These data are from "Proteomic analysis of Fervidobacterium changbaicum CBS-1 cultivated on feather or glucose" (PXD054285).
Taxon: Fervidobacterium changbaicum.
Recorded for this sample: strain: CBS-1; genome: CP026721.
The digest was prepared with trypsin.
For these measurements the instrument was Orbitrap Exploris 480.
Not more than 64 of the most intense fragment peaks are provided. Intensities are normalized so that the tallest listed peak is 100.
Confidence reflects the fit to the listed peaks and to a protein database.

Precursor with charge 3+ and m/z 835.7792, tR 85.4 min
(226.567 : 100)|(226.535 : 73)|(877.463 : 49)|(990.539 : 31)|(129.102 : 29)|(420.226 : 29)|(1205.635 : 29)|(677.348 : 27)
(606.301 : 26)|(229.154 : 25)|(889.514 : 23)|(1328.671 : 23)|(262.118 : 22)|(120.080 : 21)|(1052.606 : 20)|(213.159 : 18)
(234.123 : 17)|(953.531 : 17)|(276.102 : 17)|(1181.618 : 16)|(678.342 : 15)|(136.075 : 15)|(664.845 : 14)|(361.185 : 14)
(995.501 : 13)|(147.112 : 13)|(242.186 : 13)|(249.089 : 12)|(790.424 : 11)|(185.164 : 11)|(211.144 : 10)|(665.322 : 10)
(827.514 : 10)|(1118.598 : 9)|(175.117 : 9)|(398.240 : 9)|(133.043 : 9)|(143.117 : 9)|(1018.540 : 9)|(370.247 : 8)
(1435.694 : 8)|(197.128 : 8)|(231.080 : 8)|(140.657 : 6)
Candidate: LKQIADNLGVTM[Oxidation]SQLSIAWC[Carbamidomethyl]LK
ID confidence: high, 99%
Modifications: oxidation on M12 and carbamidomethylation on C20 | Mass error: +1.1 ppm | Species: Fervidobacterium changbaicum | Observed mass: 2504.316 Da | Residues whose order the peaks leave open: L1-K2, I4-G9, T11-M12, C20-L21
Identified fragments: {"y7": 877.46, "y8": 990.54, "y1-H2O": 129.10, "y3": 420.23, "y10": 1205.64, "y5": 677.35, "y4": 606.30, "b10": 1052.61, "b9": 953.53, "y1": 147.11, "b2": 242.19, "y6": 790.42, "y9": 1118.60, "immonium C(cam)": 133.04, "b3": 370.25, "y12-H2O": 1435.69}